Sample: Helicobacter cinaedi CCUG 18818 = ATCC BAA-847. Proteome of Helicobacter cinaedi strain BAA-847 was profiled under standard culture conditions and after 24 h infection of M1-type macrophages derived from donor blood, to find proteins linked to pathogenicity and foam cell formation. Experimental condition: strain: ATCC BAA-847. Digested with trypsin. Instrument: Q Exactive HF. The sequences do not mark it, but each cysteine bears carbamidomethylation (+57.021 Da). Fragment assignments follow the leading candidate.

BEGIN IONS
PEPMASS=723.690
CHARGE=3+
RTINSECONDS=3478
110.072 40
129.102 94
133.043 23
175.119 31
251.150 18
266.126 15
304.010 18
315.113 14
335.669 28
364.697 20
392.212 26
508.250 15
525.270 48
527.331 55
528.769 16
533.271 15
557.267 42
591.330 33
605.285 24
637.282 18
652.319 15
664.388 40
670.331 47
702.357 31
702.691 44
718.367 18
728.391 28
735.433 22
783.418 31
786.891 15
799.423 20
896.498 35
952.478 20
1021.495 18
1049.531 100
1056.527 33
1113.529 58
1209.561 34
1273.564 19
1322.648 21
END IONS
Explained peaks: y1 = 175.119, y5 = 591.330, y6 = 728.391, y6++ = 364.697, y7 = 799.423, y10 = 1113.529, y10++ = 557.267, y11 = 1273.564, y11++ = 637.282, b5 = 533.271, b6 = 670.331, b6++ = 335.669, b7 = 783.418, b7++ = 392.212, b8 = 896.498, b9 = 1056.527, b9++ = 528.769, y5-CH4SO = 527.331, y6-CH4SO = 664.388, y9-CH4SO = 952.478, y10-CH4SO = 1049.531, y10-CH4SO++ = 525.270, y11-CH4SO = 1209.561, y11-CH4SO++ = 605.285, y12-CH4SO = 1322.648, b6-H2O = 652.319, prec-CH4SO+++ = 702.357, int(HL) = 251.150, int(GAH) = 266.126, int(CPG) = 315.113, immonium H = 110.072, immonium C(cam) = 133.043, prec-CH4SO+++ iso1 = 702.691
Best match: KFEGAHLLCPGCAHGM(+15.99)IVR (99%)
Mods: oxidation on M16 | Chemical formula: C93H149N29O25S3 | Calculated monoisotopic mass: 2168.0442 Da | Bond coverage: 9 of 18 | Protein match: Pyruvate flavodoxin oxidoreductase subunit beta (porB, A0AAI8ML96)